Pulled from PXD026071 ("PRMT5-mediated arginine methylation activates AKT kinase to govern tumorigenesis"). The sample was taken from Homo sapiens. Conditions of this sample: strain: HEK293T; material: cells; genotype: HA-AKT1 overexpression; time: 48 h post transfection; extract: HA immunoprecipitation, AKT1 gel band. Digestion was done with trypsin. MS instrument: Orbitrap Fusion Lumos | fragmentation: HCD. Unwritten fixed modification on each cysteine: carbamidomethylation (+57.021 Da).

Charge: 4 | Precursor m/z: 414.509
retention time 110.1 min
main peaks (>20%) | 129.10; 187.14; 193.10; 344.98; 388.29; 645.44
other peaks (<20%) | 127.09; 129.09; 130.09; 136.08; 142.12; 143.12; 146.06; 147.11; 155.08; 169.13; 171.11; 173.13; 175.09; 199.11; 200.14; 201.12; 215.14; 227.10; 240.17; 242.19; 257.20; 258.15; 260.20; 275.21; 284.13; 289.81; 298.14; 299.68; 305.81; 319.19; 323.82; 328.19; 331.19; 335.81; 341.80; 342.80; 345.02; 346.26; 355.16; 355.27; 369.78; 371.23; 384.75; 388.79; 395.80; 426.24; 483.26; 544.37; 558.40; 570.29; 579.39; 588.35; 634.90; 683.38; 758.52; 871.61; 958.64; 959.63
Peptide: TLGPEAKSLLSGLLKK (prob. 0.99)
Elemental formula: C75H135N19O22 | Explained intensity: 53% | Backbone bonds with an ion: 10 of 15 | Protein's organism: Homo sapiens | Neutral mass: 1654.007 Da
Fragment assignments: y1-H2O at 129.10, y1-NH3 at 130.09, y1 at 147.11, a2 at 187.14, b2 at 215.14, LSG internal at 258.15, y2 at 275.21, GPE internal at 284.13, GPEA internal at 355.16, LLK internal at 355.27, LLSG internal at 371.23, y3 at 388.29, PEAK internal at 426.24, y5 at 558.40, y11++ at 579.39, y12-H2O++ at 634.90, y6 at 645.44, y7 at 758.52, y8 at 871.61, y9 at 958.64